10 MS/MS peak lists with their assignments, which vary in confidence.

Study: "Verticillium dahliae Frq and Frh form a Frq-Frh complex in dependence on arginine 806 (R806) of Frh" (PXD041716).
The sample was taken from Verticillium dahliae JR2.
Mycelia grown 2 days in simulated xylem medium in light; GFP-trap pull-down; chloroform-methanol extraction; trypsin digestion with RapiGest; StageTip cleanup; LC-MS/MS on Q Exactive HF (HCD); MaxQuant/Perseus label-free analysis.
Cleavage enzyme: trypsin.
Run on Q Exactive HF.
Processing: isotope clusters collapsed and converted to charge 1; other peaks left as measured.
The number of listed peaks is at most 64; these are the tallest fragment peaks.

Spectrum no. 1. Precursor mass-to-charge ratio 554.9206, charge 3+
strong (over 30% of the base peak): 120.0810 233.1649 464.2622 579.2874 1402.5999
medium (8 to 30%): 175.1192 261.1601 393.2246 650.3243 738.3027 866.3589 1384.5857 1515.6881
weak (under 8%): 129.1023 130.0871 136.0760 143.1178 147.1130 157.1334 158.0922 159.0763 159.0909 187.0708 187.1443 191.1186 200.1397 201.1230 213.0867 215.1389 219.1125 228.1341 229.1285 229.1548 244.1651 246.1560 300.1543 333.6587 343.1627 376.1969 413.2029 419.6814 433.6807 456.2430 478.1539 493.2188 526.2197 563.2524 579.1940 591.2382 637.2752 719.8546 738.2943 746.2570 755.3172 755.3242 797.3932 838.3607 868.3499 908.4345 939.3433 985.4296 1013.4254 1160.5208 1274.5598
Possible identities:
1) FLENPDQFADAFAR and a sodium ion in place of a proton (+21.982 Da), position not fixed by the fragments, 0.90
From protein: Catalase-peroxidase (katG, A0A2J8CR15) | Neutral mass: 1661.740 Da
Marked peaks: {"120.0810": "imm F", "158.0922": "y1-NH3", "159.0763": "internal-AD-CO", "175.1192": "y1", "187.0708": "internal-AD", "191.1186": "internal-FA-CO", "219.1125": "internal-FA", "229.1285": "y2-NH3", "233.1649": "a2", "246.1560": "y2", "261.1601": "b2", "376.1969": "y3-NH3", "393.2246": "y3", "464.2622": "y4", "478.1539": "internal-ENPD[+21.9819]", "579.2874": "y5", "637.2752": "y11^2+", "650.3243": "y6", "738.3027": "b6", "797.3932": "y7", "866.3589": "b7", "908.4345": "y8-NH3", "1013.4254": "b8", "1384.5857": "y12-H2O", "1402.5999": "y12", "1515.6881": "y13"}

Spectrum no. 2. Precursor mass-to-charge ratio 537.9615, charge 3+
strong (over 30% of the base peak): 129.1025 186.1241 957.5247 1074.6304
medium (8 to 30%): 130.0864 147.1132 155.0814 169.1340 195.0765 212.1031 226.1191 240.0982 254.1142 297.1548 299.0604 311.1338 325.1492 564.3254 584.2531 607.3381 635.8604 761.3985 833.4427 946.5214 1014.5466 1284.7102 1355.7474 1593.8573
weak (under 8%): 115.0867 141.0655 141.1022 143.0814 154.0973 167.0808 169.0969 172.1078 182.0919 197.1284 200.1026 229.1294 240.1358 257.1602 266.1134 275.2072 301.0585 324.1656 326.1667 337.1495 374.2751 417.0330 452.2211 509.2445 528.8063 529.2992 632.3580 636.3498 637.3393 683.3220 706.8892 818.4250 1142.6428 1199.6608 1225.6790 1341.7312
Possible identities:
1) QAAAAGK[+57.0215]PVEEEVKK, 0.65
Neutral mass: 1610.863 Da
Marked peaks: {"129.1025": "y1-H2O", "130.0864": "y1-NH3", "147.1132": "y1", "172.1078": "a2", "182.0919": "b2-H2O", "200.1026": "b2", "254.1142": "b3-NH3", "275.2072": "y2", "324.1656": "b4-H2O", "325.1492": "b4-NH3", "374.2751": "y3", "452.2211": "b6-H2O", "584.2531": "internal-PVEEE", "632.3580": "y5", "635.8604": "y11^2+", "637.3393": "b7-H2O", "683.3220": "internal-PVEEEV", "706.8892": "y13^2+", "761.3985": "y6", "957.5247": "y8", "1142.6428": "y9", "1199.6608": "y10", "1341.7312": "y12"}

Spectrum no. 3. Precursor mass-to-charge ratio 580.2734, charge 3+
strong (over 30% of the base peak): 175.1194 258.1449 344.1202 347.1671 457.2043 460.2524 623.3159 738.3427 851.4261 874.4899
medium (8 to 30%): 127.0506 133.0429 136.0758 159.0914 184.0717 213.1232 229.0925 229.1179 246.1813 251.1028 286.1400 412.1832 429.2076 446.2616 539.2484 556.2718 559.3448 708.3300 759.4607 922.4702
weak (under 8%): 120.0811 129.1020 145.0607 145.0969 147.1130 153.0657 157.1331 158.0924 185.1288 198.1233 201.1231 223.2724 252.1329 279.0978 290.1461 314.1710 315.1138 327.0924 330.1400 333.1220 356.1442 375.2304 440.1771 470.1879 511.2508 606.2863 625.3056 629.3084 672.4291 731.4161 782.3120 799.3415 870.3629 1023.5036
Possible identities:
1) [+57.0215]-GNDIVC[+57.0215]TAIDYLGDR, 0.70
Neutral mass: 1737.798 Da
Marked peaks: {"133.0429": "imm C(cam)", "136.0758": "imm Y", "157.1331": "internal-AI-CO", "158.0924": "y1-NH3", "175.1194": "y1", "185.1288": "internal-AI", "201.1231": "internal-DI-CO", "229.0925": "b2", "229.1179": "internal-DI", "251.1028": "internal-DY-CO", "279.0978": "internal-DY", "286.1400": "internal-LGD", "290.1461": "y2", "315.1138": "internal-C[+57.0215]TA-H2O", "327.0924": "b3-NH3", "330.1400": "y3-NH3", "333.1220": "internal-C[+57.0215]TA", "344.1202": "b3", "347.1671": "y3", "429.2076": "a4", "440.1771": "b4-NH3", "457.2043": "b4", "460.2524": "y4", "539.2484": "b5-NH3", "556.2718": "b5", "606.2863": "y5-NH3", "623.3159": "y5", "738.3427": "y6", "799.3415": "b7-H2O", "851.4261": "y7", "922.4702": "y8", "1023.5036": "y9"}

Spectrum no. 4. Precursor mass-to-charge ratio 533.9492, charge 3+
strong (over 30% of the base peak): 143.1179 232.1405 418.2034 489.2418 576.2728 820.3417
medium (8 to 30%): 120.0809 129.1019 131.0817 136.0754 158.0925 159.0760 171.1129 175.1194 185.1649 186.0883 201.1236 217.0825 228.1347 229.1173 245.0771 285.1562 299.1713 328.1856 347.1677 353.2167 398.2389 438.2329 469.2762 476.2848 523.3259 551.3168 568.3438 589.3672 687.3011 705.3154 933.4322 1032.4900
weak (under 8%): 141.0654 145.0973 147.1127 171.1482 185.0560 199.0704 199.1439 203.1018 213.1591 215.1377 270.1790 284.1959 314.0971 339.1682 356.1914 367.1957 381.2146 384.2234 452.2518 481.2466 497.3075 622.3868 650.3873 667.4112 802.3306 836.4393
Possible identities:
1) GLLNAVVIDESAAN[+0.9840]GR, 0.99
Matched intensity: 84% | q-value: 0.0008 | From protein: Ornithine aminotransferase (BJF96_g1823, A0A2J8F4Y4) | Neutral mass: 1598.826 Da
Marked peaks: {"131.0817": "internal-SA-CO", "141.0654": "internal-SA-H2O", "143.1179": "a2", "158.0925": "y1-NH3", "159.0760": "internal-SA", "171.1129": "b2", "171.1482": "internal-VV-CO", "175.1194": "y1", "185.1649": "internal-VI-CO", "186.0883": "internal-NA", "199.0704": "internal-ES-H2O", "199.1439": "internal-VV", "201.1236": "internal-ID-CO", "213.1591": "internal-VI", "217.0825": "internal-ES", "228.1347": "internal-LN", "229.1173": "internal-ID", "232.1405": "y2", "245.0771": "internal-DE", "270.1790": "internal-AVV", "284.1959": "b3", "285.1562": "internal-NAV", "299.1713": "internal-LNA", "328.1856": "internal-VID", "347.1677": "y3", "381.2146": "b4-NH3", "384.2234": "internal-NAVV", "398.2389": "b4", "418.2034": "y4", "452.2518": "b5-NH3", "469.2762": "b5", "489.2418": "y5", "551.3168": "b6-NH3", "568.3438": "b6", "576.2728": "y6", "650.3873": "b7-NH3", "667.4112": "b7", "687.3011": "y7-H2O", "705.3154": "y7", "802.3306": "y8-H2O", "820.3417": "y8", "933.4322": "y9", "1032.4900": "y10"}

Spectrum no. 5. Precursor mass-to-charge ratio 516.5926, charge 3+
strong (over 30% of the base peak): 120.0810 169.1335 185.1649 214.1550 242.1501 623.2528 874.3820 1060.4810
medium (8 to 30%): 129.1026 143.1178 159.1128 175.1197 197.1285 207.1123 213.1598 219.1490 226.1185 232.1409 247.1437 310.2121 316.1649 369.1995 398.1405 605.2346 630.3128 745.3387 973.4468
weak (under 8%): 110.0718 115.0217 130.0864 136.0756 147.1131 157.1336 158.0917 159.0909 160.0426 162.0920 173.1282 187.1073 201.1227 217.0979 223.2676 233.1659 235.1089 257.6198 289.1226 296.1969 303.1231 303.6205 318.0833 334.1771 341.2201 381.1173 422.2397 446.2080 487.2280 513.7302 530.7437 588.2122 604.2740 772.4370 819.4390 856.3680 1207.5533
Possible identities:
1) [+57.0215]-ALVFSVEDNFHGR, 0.65
Neutral mass: 1546.756 Da
Marked peaks: {"110.0718": "imm H", "120.0810": "imm F", "158.0917": "y1-NH3", "159.1128": "internal-SV-CO", "175.1197": "y1", "185.1649": "internal-LV-CO", "187.1073": "internal-SV", "207.1123": "internal-FS-CO", "213.1598": "internal-LV", "214.1550": "a2", "217.0979": "internal-FS-H2O", "219.1490": "internal-VF-CO", "232.1409": "y2", "235.1089": "internal-FS", "242.1501": "b2", "247.1437": "internal-VF", "316.1649": "internal-VFS-H2O", "334.1771": "internal-VFS", "341.2201": "b3", "369.1995": "y3", "487.2280": "y8^2+", "530.7437": "y9^2+", "604.2740": "y10^2+", "630.3128": "y5", "745.3387": "y6", "856.3680": "y7-H2O", "874.3820": "y7", "973.4468": "y8", "1060.4810": "y9", "1207.5533": "y10"}

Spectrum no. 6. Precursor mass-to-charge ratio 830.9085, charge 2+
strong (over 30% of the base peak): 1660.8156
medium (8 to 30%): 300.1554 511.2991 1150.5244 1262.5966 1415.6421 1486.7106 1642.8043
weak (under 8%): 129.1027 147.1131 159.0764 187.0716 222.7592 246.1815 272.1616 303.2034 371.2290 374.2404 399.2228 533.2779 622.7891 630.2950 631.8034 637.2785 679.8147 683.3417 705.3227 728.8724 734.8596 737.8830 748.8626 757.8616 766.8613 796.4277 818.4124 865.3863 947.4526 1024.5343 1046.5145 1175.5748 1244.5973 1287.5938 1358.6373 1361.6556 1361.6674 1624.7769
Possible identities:
1) GELVSEVEIGDHAGVK with a sodium ion in place of a proton (+21.982 Da); the site is not settled, 0.90
From protein: alcohol dehydrogenase (BJF96_g4110, A0A2J8CIU0) | Neutral mass: 1659.802 Da
Marked peaks: {"129.1027": "y1-H2O", "147.1131": "y1", "159.0764": "a2", "187.0716": "b2", "246.1815": "y2", "272.1616": "a3", "300.1554": "b3", "303.2034": "y3", "371.2290": "a4", "374.2404": "y4", "399.2228": "b4", "511.2991": "y5", "622.7891": "y12-H2O^2+", "631.8034": "y12^2+", "679.8147": "b13^2+", "683.3417": "y7", "728.8724": "y14-H2O^2+", "737.8830": "y14^2+", "748.8626": "b15-H2O^2+", "757.8616": "b15^2+", "796.4277": "y8", "865.3863": "b8", "947.4526": "y9", "1046.5145": "y10", "1150.5244": "b11", "1175.5748": "y11", "1244.5973": "y12-H2O", "1262.5966": "y12", "1287.5938": "b12", "1358.6373": "b13", "1361.6674": "y13", "1415.6421": "b14", "1660.8156": "precursor"}

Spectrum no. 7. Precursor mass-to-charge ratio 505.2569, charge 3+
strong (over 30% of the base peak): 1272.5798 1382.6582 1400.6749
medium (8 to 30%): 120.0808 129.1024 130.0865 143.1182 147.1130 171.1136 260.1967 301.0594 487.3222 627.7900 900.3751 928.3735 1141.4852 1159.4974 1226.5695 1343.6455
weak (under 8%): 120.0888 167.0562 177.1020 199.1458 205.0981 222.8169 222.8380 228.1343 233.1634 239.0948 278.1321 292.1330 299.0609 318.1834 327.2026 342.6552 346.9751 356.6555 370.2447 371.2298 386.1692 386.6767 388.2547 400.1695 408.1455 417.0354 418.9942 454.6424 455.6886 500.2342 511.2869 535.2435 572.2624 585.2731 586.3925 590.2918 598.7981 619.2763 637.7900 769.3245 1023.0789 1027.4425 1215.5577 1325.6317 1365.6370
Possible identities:
1) LGFLNESEVVQLK plus a calcium ion in place of two protons (+37.947 Da), site not determined, 0.90
Neutral mass: 1512.749 Da
Marked peaks: {"120.0808": "imm F", "129.1024": "y1-H2O", "130.0865": "y1-NH3", "143.1182": "a2", "147.1130": "y1", "171.1136": "b2", "177.1020": "internal-GF-CO", "199.1458": "internal-VV", "205.0981": "internal-GF", "228.1343": "internal-LN", "260.1967": "y2", "318.1834": "b3", "327.2026": "internal-VVQ", "370.2447": "y3-H2O", "371.2298": "y3-NH3", "388.2547": "y3", "487.3222": "y4", "586.3925": "y5", "590.2918": "y10-NH3^2+", "598.7981": "y10^2+", "900.3751": "a8", "928.3735": "b8", "1027.4425": "b9", "1325.6317": "y11-H2O", "1343.6455": "y11", "1382.6582": "y12-H2O", "1400.6749": "y12"}

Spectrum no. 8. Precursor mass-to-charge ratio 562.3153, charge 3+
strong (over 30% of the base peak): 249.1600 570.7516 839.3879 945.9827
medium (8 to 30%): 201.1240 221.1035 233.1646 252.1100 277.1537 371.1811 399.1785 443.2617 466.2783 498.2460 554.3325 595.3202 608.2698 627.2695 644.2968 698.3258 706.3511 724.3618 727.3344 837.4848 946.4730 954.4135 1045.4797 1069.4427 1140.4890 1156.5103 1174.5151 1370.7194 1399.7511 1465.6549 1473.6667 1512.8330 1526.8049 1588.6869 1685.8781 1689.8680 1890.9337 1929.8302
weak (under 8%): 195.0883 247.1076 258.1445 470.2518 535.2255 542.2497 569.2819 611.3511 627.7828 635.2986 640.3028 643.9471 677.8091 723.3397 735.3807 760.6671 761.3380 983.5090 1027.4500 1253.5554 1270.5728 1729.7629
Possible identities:
1) [+57.0215]-ATLETFKPSVPAPAAK, 0.20
2) ATLETFK[+57.0215]PSVPAPAAK, 0.15
Neutral mass: 1683.924 Da
Marked peaks under the best match: {"201.1240": "y2-NH3", "554.3325": "y6", "837.4848": "y9"}

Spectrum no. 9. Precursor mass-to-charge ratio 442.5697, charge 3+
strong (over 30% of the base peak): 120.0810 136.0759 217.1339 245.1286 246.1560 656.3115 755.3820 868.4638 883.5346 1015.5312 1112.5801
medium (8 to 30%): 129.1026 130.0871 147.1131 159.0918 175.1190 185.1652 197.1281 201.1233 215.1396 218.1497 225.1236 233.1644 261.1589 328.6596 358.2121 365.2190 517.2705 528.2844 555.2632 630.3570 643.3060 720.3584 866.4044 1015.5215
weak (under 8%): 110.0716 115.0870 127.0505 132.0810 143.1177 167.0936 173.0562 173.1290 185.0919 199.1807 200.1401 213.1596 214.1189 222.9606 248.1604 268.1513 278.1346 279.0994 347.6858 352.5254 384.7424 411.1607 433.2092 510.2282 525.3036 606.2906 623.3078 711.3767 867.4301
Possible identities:
1) GGVPFLVTH[+57.0215]DAR, 0.65
2) GGVPFLVTHD[+57.0215]AR, 0.10
Neutral mass: 1324.687 Da
Marked peaks under the best match: {"110.0716": "imm H", "120.0810": "imm F", "175.1190": "y1", "214.1189": "b3", "246.1560": "y2", "278.1346": "y4^2+", "328.6596": "y5^2+", "358.2121": "internal-PFL", "411.1607": "internal-TH[+57.0215]D", "510.2282": "internal-VTH[+57.0215]D", "555.2632": "y4", "656.3115": "y5", "755.3820": "y6", "868.4638": "y7", "1015.5312": "y8", "1112.5801": "y9"}

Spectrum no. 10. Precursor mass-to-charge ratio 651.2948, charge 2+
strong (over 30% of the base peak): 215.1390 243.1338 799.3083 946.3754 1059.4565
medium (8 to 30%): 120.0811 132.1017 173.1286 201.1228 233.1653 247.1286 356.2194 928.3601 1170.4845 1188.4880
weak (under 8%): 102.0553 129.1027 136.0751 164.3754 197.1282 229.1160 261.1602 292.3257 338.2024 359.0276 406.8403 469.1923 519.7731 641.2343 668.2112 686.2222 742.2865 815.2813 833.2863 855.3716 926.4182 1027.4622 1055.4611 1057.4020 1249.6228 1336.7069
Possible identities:
1) LELFGTGDAEDL with a sodium ion in place of a proton (+21.982 Da) (unlocalised), 0.90
Neutral mass: 1300.575 Da
Marked peaks: {"102.0553": "imm E", "120.0811": "imm F", "132.1017": "y1", "215.1390": "a2", "229.1160": "y2-H2O", "233.1653": "internal-LF-CO", "243.1338": "b2", "247.1286": "y2", "261.1602": "internal-LF", "338.2024": "b3-H2O", "356.2194": "b3", "641.2343": "y6", "742.2865": "y7", "799.3083": "y8", "855.3716": "b8", "926.4182": "b9", "928.3601": "y9-H2O", "946.3754": "y9", "1027.4622": "a10", "1055.4611": "b10", "1059.4565": "y10", "1170.4845": "b11", "1188.4880": "y11"}